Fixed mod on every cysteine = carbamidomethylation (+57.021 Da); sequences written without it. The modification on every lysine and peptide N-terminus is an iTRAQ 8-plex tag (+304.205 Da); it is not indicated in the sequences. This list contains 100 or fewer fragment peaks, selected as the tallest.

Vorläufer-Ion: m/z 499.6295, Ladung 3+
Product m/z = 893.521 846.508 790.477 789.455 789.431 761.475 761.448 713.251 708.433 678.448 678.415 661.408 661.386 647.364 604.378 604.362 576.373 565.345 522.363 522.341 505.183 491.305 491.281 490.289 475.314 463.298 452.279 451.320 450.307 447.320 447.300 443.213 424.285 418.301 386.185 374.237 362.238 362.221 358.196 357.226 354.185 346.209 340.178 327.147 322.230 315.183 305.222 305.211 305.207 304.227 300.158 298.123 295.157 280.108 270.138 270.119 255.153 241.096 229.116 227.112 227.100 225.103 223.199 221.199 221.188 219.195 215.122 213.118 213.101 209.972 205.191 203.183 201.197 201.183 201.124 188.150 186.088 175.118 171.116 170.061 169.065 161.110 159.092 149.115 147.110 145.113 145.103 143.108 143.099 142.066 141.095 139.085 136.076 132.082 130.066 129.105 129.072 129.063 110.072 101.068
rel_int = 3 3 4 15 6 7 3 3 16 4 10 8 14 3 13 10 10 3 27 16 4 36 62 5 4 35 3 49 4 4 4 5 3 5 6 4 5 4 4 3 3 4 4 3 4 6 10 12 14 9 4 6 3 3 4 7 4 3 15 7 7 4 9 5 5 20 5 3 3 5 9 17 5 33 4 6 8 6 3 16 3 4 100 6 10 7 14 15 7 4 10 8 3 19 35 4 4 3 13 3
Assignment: WLGQWAK - 95%
Chemical formula: C58[13C]14H109N17[15N]2O15 | Calculated mass: 1495.8761 Da | Error: -6.3 ppm | Bonds covered: 5 of 6 | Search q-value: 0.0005 | Source protein: PH domain-containing protein (AFAP1L2, A0ABI7W395) | Residues: 187-193 | Neutral mass: 1495.867 Da
Ion assignments:
immonium W	159.092
intact tag	305.211
y3-NH3++	346.209
int(QWA)	386.185
y1	451.320
a1	463.298
y2	522.363
a2	576.373
b2	604.378
b3	661.408
y3	708.433
b4	789.455
y5	893.521

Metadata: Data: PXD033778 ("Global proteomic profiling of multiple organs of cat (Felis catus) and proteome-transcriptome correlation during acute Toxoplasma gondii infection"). The sample was obtained from Felis catus. Tissue lysed in urea/thiourea, trypsin digestion, 8-plex iTRAQ labelling, SCX into 20 fractions, nanoLC on C18, TripleTOF 5600 data-dependent acquisition. Sample conditions: time: 7 days post-infection. The digesting enzyme was trypsin. Tandem mass spectra were obtained on TripleTOF 5600.